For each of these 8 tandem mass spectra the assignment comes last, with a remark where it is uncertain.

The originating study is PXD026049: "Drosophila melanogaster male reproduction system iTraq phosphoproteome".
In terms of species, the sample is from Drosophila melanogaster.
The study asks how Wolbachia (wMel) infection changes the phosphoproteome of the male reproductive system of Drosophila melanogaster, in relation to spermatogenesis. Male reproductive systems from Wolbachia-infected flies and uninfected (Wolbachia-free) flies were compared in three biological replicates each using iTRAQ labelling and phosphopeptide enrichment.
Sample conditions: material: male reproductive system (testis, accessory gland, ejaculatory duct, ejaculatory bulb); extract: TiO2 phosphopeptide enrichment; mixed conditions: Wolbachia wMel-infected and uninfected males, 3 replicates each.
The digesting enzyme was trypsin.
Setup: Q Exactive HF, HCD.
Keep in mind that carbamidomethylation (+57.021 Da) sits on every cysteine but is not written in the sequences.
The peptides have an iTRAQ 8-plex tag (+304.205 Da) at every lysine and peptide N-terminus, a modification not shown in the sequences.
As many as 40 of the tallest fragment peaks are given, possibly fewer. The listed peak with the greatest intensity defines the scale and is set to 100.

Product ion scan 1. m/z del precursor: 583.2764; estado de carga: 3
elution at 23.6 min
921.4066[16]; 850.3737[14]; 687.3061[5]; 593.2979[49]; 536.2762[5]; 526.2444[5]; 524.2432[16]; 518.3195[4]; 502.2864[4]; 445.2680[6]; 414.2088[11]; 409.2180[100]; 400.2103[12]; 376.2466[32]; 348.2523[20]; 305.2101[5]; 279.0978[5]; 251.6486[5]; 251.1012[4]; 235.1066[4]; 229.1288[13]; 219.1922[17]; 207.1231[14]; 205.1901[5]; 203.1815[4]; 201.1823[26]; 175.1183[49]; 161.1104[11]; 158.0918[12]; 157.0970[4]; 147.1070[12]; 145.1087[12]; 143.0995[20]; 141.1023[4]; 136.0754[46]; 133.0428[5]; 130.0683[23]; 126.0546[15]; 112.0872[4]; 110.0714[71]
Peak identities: imm. H = 110.0714 | imm. R-NH3 = 112.0872 | imm. C(cam) = 133.0428 | imm. Y = 136.0754 | y1-NH3+ = 158.0918 | y1+ = 175.1183 | y2-NH3+ = 229.1288 | internal-AY = 235.1066 | internal-YN[Deamidated]-CO = 251.1012 | internal-YN[Deamidated] = 279.0978 | intact tag = 305.2101 | a1+ = 348.2523 | b1+ = 376.2466 | y3+ = 409.2180 | b5++ = 414.2088 | y4+ = 524.2432 | b2+ = 536.2762 | b3+ = 593.2979 | y5+ = 687.3061 | y6+ = 850.3737 | y7+ = 921.4066
Sequences that fit:
- ACGPHAYYN[Deamidated]YAR, confident, 99%
Modified residues: deamidation on N9
Cleavages seen: 9 of 11
Observed mass: 1746.807 Da

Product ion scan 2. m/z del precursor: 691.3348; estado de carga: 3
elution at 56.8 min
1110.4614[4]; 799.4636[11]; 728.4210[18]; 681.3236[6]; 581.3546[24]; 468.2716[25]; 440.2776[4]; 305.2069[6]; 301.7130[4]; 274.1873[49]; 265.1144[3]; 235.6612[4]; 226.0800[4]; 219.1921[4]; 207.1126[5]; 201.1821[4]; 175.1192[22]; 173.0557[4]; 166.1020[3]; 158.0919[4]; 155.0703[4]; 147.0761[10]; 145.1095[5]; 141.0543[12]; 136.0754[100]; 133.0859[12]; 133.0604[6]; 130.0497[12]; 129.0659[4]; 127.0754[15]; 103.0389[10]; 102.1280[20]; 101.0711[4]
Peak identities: imm. Q = 101.0711 | imm. Y = 136.0754 | y1-NH3+ = 158.0919 | internal-GN[Deamidated] = 173.0557 | y1+ = 175.1192 | y2+ = 274.1873 | a1+ = 440.2776 | b1+ = 468.2716 | b2+ = 581.3546 | y5+ = 681.3236 | b3+ = 728.4210 | b4+ = 799.4636 | y9+ = 1110.4614
Sequences that fit:
- YLFAYGN[Deamidated]QEYEDVR, likely, 65%
- YLFAYGNQ[Deamidated]EYEDVR, unlikely, 15%
- YLFAYGNQEYEDVR picked at isotope +1, unlikely, 10%
The 1 Da shift has two readings: isotope or deamidation.
From protein: Glutathione S-transferase S1 (GstS1, P41043)
Observed mass: 2070.983 Da

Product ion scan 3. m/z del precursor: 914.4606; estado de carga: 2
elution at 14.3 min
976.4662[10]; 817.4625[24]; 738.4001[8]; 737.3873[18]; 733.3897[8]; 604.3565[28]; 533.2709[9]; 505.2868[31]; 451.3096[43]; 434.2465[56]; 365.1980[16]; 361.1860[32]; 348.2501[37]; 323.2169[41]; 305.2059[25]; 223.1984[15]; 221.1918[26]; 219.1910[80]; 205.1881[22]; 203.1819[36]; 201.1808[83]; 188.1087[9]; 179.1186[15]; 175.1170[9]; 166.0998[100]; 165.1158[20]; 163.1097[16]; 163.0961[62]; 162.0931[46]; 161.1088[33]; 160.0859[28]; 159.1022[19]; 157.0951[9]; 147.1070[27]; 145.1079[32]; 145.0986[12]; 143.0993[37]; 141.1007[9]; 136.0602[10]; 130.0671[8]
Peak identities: y1+ = 451.3096 | b2+ = 505.2868 | b3+ = 604.3565 | b4+ = 733.3897
Sequences that fit:
- EAVEQDN[Deamidated]GNDK, unlikely, 25%
- EAVEQDNGN[Deamidated]DK, unlikely, 15%
- EAVEQDNGNDK picked at isotope +1, unlikely, 5%
- none of these, possible, 55%
The 1 Da shift has two readings: isotope or deamidation.
Observed mass: 1826.907 Da

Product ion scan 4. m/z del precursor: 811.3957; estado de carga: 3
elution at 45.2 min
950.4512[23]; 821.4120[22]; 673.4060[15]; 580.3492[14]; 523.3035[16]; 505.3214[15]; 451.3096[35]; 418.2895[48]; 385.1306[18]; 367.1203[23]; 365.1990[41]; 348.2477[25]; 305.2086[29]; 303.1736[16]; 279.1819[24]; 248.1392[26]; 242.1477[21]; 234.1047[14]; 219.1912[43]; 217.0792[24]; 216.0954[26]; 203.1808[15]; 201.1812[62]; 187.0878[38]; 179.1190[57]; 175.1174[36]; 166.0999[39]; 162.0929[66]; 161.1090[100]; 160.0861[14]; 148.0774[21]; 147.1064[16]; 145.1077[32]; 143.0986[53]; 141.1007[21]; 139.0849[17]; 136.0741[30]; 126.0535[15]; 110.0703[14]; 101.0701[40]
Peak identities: imm. Q = 101.0701 | imm. Y = 136.0741 | y1+ = 175.1174 | y2+ = 303.1736 | intact tag = 305.2086 | b1+ = 418.2895 | b2+ = 505.3214 | b4-H3PO4+ = 673.4060 | y6+ = 821.4120 | y7+ = 950.4512
Sequences that fit:
- ISVS[Phospho]PGGNN[Deamidated]GTLEYQQVQR, possible, 50%
- ISVS[Phospho]PGGNNGTLEYQQVQR picked at isotope +1, unlikely, 20%
- ISVS[Phospho]PGGN[Deamidated]NGTLEYQQVQR, unlikely, 20%
The 1 Da shift has two readings: isotope or deamidation.
From protein: Short stop, isoform A (shot, A1Z9J1)
Observed mass: 2431.165 Da

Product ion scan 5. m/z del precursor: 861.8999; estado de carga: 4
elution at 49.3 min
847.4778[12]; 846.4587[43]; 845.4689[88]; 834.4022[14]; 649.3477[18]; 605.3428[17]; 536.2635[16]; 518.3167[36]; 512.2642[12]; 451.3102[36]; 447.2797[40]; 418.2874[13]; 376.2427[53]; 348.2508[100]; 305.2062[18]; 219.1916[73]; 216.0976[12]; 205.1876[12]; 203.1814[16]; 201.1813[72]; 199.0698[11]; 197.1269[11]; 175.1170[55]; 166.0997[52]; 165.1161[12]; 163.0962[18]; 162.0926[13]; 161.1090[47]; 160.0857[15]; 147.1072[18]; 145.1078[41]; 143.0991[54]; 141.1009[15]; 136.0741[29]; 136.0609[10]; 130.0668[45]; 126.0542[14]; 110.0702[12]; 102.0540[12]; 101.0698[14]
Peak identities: imm. E = 102.0540 | imm. H = 110.0702 | y1+ = 175.1170 | internal-ASG = 216.0976 | a1+ = 348.2508 | b1+ = 376.2427 | b2+ = 447.2797 | b3+ = 518.3167 | y4+ = 536.2635 | b4+ = 605.3428 | y5+ = 649.3477 | b7+ = 834.4022 | y7+ = 845.4689
Sequences that fit:
- AAASGGDNTAENSSELDDNNDFVPVLSHHR picked at isotope +1, unlikely, 20%
- AAASGGDN[Deamidated]TAENSSELDDNNDFVPVLSHHR, unlikely, 10%
- AAASGGDNTAEN[Deamidated]SSELDDNNDFVPVLSHHR, unlikely, 10%
- AAASGGDNTAENSSELDDNN[Deamidated]DFVPVLSHHR, unlikely, 10%
- none of these, possible, 50%
The 1 Da shift has two readings: isotope or deamidation.
Observed mass: 3443.570 Da (M+1 peak)

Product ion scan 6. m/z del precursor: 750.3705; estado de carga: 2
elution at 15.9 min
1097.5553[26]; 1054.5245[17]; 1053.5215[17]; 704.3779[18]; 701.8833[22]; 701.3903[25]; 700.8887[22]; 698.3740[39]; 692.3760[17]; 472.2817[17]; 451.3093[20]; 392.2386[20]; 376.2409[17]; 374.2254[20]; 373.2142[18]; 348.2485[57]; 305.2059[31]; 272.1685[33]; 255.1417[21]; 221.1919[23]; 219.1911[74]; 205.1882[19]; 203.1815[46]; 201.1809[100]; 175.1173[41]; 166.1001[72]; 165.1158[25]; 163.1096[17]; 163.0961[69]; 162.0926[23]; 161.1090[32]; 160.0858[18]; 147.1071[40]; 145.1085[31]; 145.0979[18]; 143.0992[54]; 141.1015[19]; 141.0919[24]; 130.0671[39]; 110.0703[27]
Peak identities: y1+ = 175.1173 | y2-NH3+ = 255.1417 | y2+ = 272.1685 | intact tag = 305.2059 | y3+ = 373.2142 | b1+ = 392.2386 | y4+ = 472.2817 | y6+ = 698.3740 | b5-H3PO4+ = 704.3779
Sequences that fit:
- SAATS[Phospho]PEVTPR, likely, 80%
- SAAT[Phospho]SPEVTPR, unlikely, 15%
Too few site-determining ions to place the modification firmly.
Observed mass: 1498.726 Da

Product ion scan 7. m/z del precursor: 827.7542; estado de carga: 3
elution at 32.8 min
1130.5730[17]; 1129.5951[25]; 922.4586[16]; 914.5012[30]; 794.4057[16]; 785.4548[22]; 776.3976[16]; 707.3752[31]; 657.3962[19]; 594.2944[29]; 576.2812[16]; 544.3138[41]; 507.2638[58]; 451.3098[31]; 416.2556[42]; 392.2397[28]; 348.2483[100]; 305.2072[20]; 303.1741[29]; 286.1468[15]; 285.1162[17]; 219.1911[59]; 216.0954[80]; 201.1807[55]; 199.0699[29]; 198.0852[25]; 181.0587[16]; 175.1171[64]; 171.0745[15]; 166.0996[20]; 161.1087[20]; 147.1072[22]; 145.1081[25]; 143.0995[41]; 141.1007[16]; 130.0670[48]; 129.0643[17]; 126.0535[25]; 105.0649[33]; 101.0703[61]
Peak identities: imm. Q = 101.0703 | y1+ = 175.1171 | y2-NH3+ = 286.1468 | y2+ = 303.1741 | intact tag = 305.2072 | b1+ = 392.2397 | y3+ = 416.2556 | b2+ = 507.2638 | y4+ = 544.3138 | b3-H2O+ = 576.2812 | b3+ = 594.2944 | y5+ = 657.3962 | b4+ = 707.3752 | b5-H2O+ = 776.3976 | y6+ = 785.4548 | b5+ = 794.4057 | y7+ = 914.5012 | b6+ = 922.4586 | y9+ = 1129.5951
Sequences that fit:
- SN[Deamidated]SLSQSQSQSQEQLQLQR, confident, 99%
Modified residues: deamidation on N2
Cleavages seen: 14 of 18
From protein: Accessory gland protein Acp36DE (Acp36DE, Q9V3R1)
Observed mass: 2480.241 Da

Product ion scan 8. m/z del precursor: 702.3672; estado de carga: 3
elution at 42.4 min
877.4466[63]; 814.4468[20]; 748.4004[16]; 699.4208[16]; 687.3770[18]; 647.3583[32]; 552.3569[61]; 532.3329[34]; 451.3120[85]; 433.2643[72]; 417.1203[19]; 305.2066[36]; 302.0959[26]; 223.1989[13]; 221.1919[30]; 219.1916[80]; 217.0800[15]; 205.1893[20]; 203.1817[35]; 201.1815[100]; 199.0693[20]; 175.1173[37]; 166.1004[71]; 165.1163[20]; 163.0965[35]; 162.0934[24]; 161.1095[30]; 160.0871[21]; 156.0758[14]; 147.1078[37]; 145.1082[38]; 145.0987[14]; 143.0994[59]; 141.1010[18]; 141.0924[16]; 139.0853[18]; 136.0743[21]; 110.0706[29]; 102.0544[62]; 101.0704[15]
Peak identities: imm. Q = 101.0704 | imm. E = 102.0544 | internal-N[Deamidated]GE = 302.0959 | intact tag = 305.2066 | internal-N[Deamidated]GED = 417.1203 | b1+ = 433.2643 | y1+ = 451.3120 | b2+ = 532.3329 | y2+ = 552.3569 | b3+ = 647.3583 | y3+ = 699.4208 | b4+ = 748.4004 | y4+ = 814.4468 | b5+ = 877.4466
Sequences that fit:
- QVDTEIN[Deamidated]GEDFTK, likely, 70%
- QVDTEINGEDFTK picked at isotope +1, unlikely, 20%
The 1 Da shift has two readings: isotope or deamidation.
From protein: RNA-binding protein squid (sqd, Q08473)
Observed mass: 2104.080 Da